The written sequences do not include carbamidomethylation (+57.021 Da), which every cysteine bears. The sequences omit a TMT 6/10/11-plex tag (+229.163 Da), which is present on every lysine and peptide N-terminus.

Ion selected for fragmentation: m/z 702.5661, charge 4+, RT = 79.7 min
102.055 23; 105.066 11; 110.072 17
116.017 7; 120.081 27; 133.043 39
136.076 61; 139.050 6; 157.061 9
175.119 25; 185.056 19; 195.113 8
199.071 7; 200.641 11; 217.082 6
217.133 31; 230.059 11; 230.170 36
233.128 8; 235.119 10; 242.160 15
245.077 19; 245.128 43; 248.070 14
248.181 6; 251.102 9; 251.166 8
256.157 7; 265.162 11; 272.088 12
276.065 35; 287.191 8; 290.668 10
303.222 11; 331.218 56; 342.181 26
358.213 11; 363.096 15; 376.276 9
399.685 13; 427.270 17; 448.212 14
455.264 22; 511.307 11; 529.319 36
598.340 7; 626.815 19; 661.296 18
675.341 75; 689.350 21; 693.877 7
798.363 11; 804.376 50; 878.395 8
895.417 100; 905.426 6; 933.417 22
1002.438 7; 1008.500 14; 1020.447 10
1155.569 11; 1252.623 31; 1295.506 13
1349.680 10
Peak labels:
| m/z | ion |
|---|---|
| 102.06 | imm. E |
| 110.07 | imm. H |
| 120.08 | imm. F |
| 133.04 | imm. C(cam) |
| 136.08 | imm. Y |
| 175.12 | y(1) |
| 195.11 | PP internal |
| 199.07 | ES-H2O internal |
| 217.08 | ES internal |
| 217.13 | PF-CO internal |
| 230.06 | SC-H2O internal |
| 230.17 | whole tag |
| 235.12 | PH internal |
| 245.08 | DE internal |
| 245.13 | PF internal |
| 248.07 | SC internal |
| 276.07 | CD internal |
| 303.22 | a(1) |
| 331.22 | b(1) |
| 342.18 | PPF internal |
| 358.21 | PFL internal |
| 363.10 | SCD internal |
| 399.69 | y(6)^2+ |
| 448.21 | y(7)^2+ |
| 455.26 | PPFL internal |
| 511.31 | b(3)-H2O |
| 529.32 | b(3) |
| 626.82 | y(10)^2+ |
| 675.34 | y(11)^2+ |
| 689.35 | b(4) |
| 798.36 | y(6) |
| 804.38 | b(5) |
| 895.42 | y(7) |
| 905.43 | a(6) |
| 933.42 | b(6) |
| 1002.44 | y(16)^2+ |
| 1008.50 | y(8) |
| 1020.45 | b(7) |
| 1155.57 | y(9) |
| 1252.62 | y(10) |
| 1295.51 | b(9) |
| 1349.68 | y(11) |
Sequence: TPTCDESCDYPPFLPHGYHER - high
Modifications: only the fixed ones
Formula: C120[13C]4H176N31[15N]O39S2
Monoisotopic mass: 2806.2318 Da
Error: +1.2 ppm
Intensity explained: 82%
Cleavages seen: 14 of 20
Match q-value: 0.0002
Observed mass: 2806.235 Da
Residues the ladder does not order: P2-T3, C8-D9, H16-E20

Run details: The sample was sourced from Canis lupus familiaris. Recorded for this sample: material: blood plasma. The proteins underwent trypsin digestion. Mass spectrometer: Q Exactive Plus.